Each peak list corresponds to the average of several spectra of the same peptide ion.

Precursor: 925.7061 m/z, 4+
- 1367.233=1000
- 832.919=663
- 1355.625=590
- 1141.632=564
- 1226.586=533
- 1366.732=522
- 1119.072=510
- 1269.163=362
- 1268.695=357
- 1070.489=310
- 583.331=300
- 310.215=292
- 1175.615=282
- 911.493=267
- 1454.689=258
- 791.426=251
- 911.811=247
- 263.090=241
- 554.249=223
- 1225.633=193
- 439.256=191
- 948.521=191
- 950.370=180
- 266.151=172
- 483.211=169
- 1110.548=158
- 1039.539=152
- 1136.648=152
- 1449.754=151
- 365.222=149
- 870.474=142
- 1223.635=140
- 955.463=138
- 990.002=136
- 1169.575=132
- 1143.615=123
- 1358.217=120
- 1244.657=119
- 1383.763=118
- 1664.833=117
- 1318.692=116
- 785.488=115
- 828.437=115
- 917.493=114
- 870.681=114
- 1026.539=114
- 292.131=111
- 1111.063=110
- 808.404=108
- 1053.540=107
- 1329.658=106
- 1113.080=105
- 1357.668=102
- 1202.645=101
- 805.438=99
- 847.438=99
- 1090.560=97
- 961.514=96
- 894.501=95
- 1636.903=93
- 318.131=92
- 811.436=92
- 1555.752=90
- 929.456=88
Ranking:
  MMTTDMASVPVSVIGEEVADLSHRENDIKNAINL	highly likely, 90%
Mods: none | Elemental formula: C155H259N43O55S3 | Calculated mass: 3698.7954 Da | Cleavages seen: 9 of 33 | Species: Escherichia coli
Fragment ions: 263.090 (b2), 318.131 (int. TTD), 785.488 (y7), 911.493 (y25^3+), 950.370 (b9-18), 961.514 (y17^2+), 1090.560 (y19^2+), 1110.548 (y20-17^2+), 1111.063 (y20-17^2+ 13C), 1119.072 (y20^2+), 1143.615 (y10), 1175.615 (y21^2+), 1358.217 (y25-17^2+), 1366.732 (y25^2+), 1367.233 (y25^2+ 13C), 1636.903 (y14)

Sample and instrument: This one is from Escherichia coli. Fragment ions were generated by HCD.